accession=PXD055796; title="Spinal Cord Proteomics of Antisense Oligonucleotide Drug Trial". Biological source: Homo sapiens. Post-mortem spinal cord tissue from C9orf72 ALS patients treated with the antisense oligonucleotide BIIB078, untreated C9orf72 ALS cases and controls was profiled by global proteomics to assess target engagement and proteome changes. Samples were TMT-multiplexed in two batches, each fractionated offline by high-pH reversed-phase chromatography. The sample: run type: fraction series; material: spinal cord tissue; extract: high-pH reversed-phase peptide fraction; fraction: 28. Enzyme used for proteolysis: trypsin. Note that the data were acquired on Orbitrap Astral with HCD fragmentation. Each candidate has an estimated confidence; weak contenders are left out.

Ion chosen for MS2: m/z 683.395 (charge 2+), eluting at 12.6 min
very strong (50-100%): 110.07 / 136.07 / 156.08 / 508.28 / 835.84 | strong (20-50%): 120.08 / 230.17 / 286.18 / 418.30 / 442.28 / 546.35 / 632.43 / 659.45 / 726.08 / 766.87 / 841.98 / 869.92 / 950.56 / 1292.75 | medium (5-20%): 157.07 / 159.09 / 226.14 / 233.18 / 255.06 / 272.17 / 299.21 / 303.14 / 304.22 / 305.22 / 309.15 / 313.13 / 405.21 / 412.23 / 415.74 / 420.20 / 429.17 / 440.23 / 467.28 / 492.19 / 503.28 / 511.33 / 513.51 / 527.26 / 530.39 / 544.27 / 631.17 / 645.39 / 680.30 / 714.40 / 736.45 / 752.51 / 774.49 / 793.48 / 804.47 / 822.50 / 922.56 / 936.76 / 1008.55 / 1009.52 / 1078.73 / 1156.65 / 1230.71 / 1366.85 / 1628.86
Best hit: [TMTpro]-LQLYQLFH, 0.99
Mods: a TMTpro tag on the N-terminus; Chemical formula: C60[13C]7H101N13[15N]2O15; Theoretical neutral mass: 1364.7777 Da; Matched intensity: 32%; Cleavages seen: 7 of 7; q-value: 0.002; Protein's organism: Homo sapiens; Measured neutral mass: 1364.775 Da
Ion assignments: imm H at 110.07, imm F at 120.08, imm Y at 136.07, y(1) at 156.08, y(2) at 303.14, internal-QLY at 405.21, b(1) at 418.30, y(4)-17 at 527.26, b(2) at 546.35, b(3) at 659.45, b(4) at 822.50, a(5) at 922.56, b(5) at 950.56